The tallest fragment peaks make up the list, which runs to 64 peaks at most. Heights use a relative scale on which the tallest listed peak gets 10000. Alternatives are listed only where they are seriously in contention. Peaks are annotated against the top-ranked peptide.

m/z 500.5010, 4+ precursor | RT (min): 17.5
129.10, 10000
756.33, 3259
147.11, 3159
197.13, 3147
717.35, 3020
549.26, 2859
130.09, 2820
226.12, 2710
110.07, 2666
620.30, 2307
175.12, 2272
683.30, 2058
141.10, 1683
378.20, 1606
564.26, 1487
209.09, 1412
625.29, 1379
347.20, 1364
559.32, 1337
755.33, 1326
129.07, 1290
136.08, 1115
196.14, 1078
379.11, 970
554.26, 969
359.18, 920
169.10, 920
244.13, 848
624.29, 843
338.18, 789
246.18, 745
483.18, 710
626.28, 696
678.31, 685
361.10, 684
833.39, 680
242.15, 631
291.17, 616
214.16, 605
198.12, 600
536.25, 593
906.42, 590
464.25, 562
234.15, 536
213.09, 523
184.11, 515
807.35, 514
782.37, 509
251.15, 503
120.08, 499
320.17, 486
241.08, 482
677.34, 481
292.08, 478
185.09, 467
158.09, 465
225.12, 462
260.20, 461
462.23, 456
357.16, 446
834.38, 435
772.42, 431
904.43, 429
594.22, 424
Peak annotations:
147.11: y(1)
234.15: y(2)
291.17: y(3)
378.20: y(4)
564.26: y(6)
678.31: y(7)
807.35: y(8)
906.42: y(9)
242.15: b(2)
129.10: y(1)-H2O
130.09: y(1)-NH3
225.12: b(2)-NH3
834.38: b(7)-H2O
214.16: a(2)
483.18: ESEH internal
110.07: imm(H)
Suggested sequence: QIQESEHIKVENGESGSK 0.99
Modified residues: none
Calculated monoisotopic mass: 1997.9654 Da
Precursor mass error: +4.7 ppm
Share of listed intensity explained: 34%
Measured neutral mass: 1997.975 Da

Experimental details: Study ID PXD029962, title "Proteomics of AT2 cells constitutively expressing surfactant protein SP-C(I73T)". Sample: Mus musculus. The sample: strain: C57BL/6J; material: isolated lung alveolar type 2 cells; genotype: Sftpc I73T knock-in (I73T/CreERT). The digestion used trypsin. The instrument was Q Exactive HF, and the fragmentation method was HCD.